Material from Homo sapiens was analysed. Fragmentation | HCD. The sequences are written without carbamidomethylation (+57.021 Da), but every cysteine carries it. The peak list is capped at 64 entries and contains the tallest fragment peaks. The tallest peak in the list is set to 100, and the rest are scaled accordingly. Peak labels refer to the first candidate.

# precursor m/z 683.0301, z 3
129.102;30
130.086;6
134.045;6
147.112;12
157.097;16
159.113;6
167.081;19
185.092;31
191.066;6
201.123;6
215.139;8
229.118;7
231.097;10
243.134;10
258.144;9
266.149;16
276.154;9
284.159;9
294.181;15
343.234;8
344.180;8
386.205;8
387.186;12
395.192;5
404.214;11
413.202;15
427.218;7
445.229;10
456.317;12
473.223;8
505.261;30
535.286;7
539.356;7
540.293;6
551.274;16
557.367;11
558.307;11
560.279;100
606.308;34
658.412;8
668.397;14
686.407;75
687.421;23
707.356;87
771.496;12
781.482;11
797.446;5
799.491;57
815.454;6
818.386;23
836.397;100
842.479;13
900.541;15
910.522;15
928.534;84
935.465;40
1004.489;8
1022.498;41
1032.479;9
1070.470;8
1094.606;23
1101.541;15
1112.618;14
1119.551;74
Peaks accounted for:
147.112 → y1
276.154 → y2
404.214 → y3
505.261 → y4
606.308 → y5
707.356 → y6
836.397 → y7
935.465 → y8
1022.498 → y9
1119.551 → y10
560.279 → y10 2+
343.234 → b3
456.317 → b4
557.367 → b5
686.407 → b6
799.491 → b7
928.534 → b8
1112.618 → b10
129.102 → y1-H2O
130.086 → y1-NH3
258.144 → y2-H2O
386.205 → y3-H2O
387.186 → y3-NH3
818.386 → y7-H2O
1004.489 → y9-H2O
1101.541 → y10-H2O
551.274 → y10-H2O 2+
539.356 → b5-H2O
668.397 → b6-H2O
781.482 → b7-H2O
910.522 → b8-H2O
1094.606 → b10-H2O
658.412 → a6
771.496 → a7
900.541 → a8
157.097 → internal PS-CO
167.081 → internal PS-H2O
185.092 → internal PS
201.123 → internal VE-CO
215.139 → internal IT
229.118 → internal VE
231.097 → internal TE
243.134 → internal EI
266.149 → internal PSV-H2O
284.159 → internal PSV
344.180 → internal LTE
413.202 → internal EPSV
427.218 → internal IEPS
445.229 → internal TLTE
473.223 → internal TEIE
Proposed sequence: KITLTEIEPSVETTTQEK, probability 99%
Monoisotopic mass: 2046.0732 Da
Protein: Reticulon-1 (RTN1, Q16799)
Organism: Homo sapiens
Order not fixed by the main ion series: K1-T3